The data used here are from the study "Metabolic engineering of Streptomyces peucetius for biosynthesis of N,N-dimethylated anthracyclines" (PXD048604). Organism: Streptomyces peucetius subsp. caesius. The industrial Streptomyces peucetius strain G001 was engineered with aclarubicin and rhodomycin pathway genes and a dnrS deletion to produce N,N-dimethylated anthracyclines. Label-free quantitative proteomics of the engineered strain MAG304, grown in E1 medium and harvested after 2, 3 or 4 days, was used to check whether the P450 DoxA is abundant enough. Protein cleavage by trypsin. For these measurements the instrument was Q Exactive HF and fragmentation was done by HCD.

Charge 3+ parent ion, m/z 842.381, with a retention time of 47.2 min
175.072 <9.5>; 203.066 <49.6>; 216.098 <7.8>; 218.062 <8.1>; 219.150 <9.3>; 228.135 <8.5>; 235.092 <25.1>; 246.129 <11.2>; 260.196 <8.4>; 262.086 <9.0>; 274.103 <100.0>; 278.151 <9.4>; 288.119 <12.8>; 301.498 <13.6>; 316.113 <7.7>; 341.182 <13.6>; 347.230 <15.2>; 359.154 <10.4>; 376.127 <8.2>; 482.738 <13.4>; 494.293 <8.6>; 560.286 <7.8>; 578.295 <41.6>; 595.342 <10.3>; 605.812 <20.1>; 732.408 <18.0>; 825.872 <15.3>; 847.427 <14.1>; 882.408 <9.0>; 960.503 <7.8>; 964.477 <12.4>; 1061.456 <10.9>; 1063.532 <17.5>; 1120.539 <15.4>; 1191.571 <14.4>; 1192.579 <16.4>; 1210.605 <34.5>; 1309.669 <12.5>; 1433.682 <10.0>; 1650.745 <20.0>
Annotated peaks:
b3: 274.103
b2: 203.066
y14: 1650.745
y6: 732.408
y10 iso1: 1192.579
y9: 1120.539
y14++: 825.872
y3: 347.230
y10: 1191.571
y7: 847.427
y18-NH3++: 1061.456
y5: 595.342
y12: 1433.682
a2: 175.072
y15++: 882.408
internal-TC[Carbamidomethyl]: 262.086
y4: 494.293
internal-IN: 228.135
y2: 260.196
internal-NTC[Carbamidomethyl]: 376.127
internal-NT: 216.098
y8: 960.503
Leading candidate: SDAINTC[Carbamidomethyl]IGC[Carbamidomethyl]NQAC[Carbamidomethyl]LDHTFSLK (high)
Elemental formula: C103H165N31O37S3
Calculated mass: 2524.1145 Da
Explained intensity: 58%
Residues the ladder does not order: S1-D2, I4-C7, G9-C10, N11-Q12, L21-K22